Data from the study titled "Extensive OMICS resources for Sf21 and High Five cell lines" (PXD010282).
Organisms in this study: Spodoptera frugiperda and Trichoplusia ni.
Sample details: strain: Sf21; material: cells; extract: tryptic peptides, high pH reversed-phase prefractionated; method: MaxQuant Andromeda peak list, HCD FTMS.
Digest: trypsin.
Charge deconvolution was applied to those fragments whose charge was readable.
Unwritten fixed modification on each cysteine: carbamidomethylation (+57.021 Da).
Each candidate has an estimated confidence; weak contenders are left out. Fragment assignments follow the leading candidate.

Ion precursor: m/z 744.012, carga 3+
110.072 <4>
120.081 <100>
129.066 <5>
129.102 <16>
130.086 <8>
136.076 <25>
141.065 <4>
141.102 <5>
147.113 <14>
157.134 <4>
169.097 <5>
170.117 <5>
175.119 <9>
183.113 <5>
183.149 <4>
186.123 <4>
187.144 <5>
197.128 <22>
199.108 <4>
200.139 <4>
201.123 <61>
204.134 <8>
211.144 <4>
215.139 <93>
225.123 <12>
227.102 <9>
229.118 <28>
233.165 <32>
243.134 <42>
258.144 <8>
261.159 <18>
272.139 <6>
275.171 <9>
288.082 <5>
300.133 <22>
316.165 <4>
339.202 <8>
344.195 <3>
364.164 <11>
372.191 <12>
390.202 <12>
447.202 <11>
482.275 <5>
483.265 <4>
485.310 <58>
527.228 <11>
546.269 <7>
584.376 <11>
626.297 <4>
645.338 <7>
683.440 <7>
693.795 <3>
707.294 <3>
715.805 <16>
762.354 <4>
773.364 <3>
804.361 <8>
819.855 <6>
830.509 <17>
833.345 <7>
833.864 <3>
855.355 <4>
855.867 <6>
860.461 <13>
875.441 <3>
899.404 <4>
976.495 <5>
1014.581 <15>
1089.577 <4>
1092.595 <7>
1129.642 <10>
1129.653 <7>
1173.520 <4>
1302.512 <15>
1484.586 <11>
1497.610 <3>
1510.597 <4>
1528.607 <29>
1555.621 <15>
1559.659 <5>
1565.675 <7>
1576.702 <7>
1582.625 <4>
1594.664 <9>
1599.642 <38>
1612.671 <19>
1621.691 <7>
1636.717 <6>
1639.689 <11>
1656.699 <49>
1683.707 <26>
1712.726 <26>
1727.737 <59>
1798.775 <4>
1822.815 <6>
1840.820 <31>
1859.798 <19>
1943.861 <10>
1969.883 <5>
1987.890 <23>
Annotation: 147.113 (y1+) | 204.134 (y2+) | 364.164 (y3+) | 527.228 (y4+) | 626.297 (y5+) | 773.364 (y6+) | 1559.659 (y13+) | 1656.699 (y14+) | 1727.737 (y15+) | 1840.820 (y16+) | 1987.890 (y17+) | 243.134 (b2+) | 390.202 (b3+) | 129.102 (y1-H2O+) | 130.086 (y1-NH3+) | 186.123 (y2-H2O+) | 1639.689 (y14-NH3+) | 819.855 (y14-H2O++) | 855.867 (y15-NH3++) | 1822.815 (y16-H2O+) | 1969.883 (y17-H2O+) | 225.123 (b2-H2O+) | 372.191 (b3-H2O+) | 215.139 (a2+) | 141.102 (internal AP-CO) | 169.097 (internal AP) | 233.165 (internal LF-CO) | 261.159 (internal LF) | 120.081 (F immonium) | 136.076 (Y immonium)
Ranking: {"ELFIAPEGLYTGQFVYCGK plus a calcium ion in place of two protons (+37.947 Da), site not determined": "90%"}
Taxon: Spodoptera frugiperda
Neutral mass: 2229.014 Da